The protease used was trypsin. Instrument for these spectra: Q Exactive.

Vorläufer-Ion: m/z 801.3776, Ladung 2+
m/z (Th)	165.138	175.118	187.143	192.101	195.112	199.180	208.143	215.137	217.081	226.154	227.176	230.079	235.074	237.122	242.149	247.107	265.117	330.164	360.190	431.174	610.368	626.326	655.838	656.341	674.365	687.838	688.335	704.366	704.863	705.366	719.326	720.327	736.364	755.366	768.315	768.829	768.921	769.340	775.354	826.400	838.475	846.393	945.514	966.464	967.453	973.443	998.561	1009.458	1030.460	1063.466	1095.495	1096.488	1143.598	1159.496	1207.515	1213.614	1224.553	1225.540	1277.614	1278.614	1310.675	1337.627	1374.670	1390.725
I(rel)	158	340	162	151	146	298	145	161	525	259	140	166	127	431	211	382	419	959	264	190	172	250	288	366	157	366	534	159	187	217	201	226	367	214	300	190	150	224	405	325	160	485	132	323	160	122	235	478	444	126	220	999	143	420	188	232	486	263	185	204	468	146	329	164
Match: YTIQSYASTRPEGE, 0.99
Modifications: none
Elemental formula: C69H104N18O26
Error: +2.3 ppm
Share of listed intensity explained: 28%
Bonds covered: 7 of 13
Neutral mass: 1600.741 Da
Specificity: one end was not made by the enzyme
Labelled peaks: [(237.12, "a2"), (247.11, "b2-H2O"), (265.12, "b2"), (360.19, "b3-H2O"), (431.17, "y4"), (719.33, "b13-NH3++"), (775.35, "y7"), (846.39, "y8"), (1009.46, "y9"), (1096.49, "y10"), (1207.52, "y11-NH3"), (1224.55, "y11"), (1337.63, "y12")]